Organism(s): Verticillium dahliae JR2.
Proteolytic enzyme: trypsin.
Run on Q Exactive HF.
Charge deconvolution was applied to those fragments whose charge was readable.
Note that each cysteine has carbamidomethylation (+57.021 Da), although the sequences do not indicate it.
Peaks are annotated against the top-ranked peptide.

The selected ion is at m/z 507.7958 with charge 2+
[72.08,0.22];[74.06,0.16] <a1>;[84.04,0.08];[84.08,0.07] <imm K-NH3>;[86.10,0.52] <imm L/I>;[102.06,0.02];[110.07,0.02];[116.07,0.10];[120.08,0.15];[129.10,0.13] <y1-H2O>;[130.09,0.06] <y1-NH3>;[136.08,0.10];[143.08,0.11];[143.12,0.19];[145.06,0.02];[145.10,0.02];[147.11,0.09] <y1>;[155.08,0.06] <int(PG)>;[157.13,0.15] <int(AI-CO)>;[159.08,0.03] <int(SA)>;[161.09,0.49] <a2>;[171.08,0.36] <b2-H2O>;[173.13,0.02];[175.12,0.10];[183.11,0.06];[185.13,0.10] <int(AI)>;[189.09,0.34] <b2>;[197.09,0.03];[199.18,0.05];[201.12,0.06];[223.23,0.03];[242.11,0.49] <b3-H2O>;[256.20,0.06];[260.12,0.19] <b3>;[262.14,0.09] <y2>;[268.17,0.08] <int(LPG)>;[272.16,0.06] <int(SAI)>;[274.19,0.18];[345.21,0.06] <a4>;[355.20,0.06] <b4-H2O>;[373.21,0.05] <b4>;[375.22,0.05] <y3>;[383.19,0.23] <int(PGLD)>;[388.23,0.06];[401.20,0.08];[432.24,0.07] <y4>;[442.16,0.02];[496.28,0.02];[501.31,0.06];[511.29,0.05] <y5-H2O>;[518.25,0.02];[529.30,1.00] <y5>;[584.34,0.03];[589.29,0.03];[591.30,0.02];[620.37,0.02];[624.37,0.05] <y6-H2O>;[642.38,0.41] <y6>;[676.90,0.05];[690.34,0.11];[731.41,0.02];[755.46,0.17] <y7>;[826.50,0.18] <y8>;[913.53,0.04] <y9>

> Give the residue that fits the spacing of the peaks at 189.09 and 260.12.
The peaks are 71.03 apart, matching alanine (A) with residue mass 71.04.

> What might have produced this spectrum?
TSAILPGLDK - very strong, 99%

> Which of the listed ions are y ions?
y1, y2, y3, y4, y5, y6, y7, y8 and y9.